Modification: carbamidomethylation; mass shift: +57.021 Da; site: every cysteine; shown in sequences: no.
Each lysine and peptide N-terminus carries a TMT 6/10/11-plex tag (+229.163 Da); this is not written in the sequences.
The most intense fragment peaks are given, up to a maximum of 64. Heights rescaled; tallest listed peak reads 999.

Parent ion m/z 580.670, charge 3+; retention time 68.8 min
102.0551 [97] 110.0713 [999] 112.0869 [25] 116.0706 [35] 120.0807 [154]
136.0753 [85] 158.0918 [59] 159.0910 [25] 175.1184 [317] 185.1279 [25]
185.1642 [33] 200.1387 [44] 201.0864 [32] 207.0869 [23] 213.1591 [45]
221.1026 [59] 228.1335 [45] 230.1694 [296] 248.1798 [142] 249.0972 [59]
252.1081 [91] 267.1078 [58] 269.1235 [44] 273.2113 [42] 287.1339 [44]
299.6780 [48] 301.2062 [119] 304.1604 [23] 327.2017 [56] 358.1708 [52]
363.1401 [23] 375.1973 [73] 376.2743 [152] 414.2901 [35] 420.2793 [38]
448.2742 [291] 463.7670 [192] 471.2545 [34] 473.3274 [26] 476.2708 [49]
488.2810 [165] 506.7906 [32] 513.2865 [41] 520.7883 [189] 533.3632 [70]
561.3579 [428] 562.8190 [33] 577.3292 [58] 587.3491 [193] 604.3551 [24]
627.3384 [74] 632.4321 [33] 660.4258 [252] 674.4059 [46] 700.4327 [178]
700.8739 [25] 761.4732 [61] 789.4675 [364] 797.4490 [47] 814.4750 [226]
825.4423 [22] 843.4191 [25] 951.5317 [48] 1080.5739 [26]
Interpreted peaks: 175.1184: y1 +R, 304.1604: y2 +E, 375.1973: y3 +A, 488.2810: y4 +L, 587.3491: y5 +V, 700.4327: y6 +L, 814.4750: y7 +N, 951.5317: y8 +H, 476.2708: y8^2, 1080.5739: y9 +E, 301.2062: b1 +A, 448.2742: b2 +F, 561.3579: b3 +L, 660.4258: b4 +V, 789.4675: b5 +E, 463.7670: b6^2 +H, 520.7883: b7^2 +N, 577.3292: b8^2 +L, 158.0918: y1-NH3, 287.1339: y2-NH3, 358.1708: y3-NH3, 471.2545: y4-NH3, 797.4490: y7-NH3, 674.4059: b10-H2O^2, 273.2113: a1, 420.2793: a2, 533.3632: a3, 632.4321: a4, 761.4732: a5, 185.1279: internal LA, 185.1642: internal LV-CO, 200.1387: internal NL-CO, 201.0864: internal AE, 213.1591: internal LV, 228.1335: internal NL, 249.0972: internal EH-H2O, 252.1081: internal HN, 267.1078: internal EH, 327.2017: internal NLV, 102.0551: imm E, 110.0713: imm H, 112.0869: imm R-NH3, 120.0807: imm F, 230.1694: cleaved tag
Top hit: AFLVEHNLVLAER
Posterior probability: 99%
Chemical formula: C77[13C]4H131N20[15N]O21 | Calculated mass: 1738.9933 Da | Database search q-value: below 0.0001 | Protein's organism: Mus musculus

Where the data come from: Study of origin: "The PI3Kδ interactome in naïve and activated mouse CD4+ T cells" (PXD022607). Sample: Mus musculus. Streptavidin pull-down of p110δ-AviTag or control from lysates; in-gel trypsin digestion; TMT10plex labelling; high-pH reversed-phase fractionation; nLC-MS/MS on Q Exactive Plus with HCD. Conditions of this sample: material: CD4+ T cell blasts; extract: streptavidin affinity purification; mixed: p110δ-AviTag vs control pull-down, unstimulated vs TCR-stimulated. Protein digestion was performed with trypsin. Fragment spectra were generated by HCD and measured on Q Exactive Plus.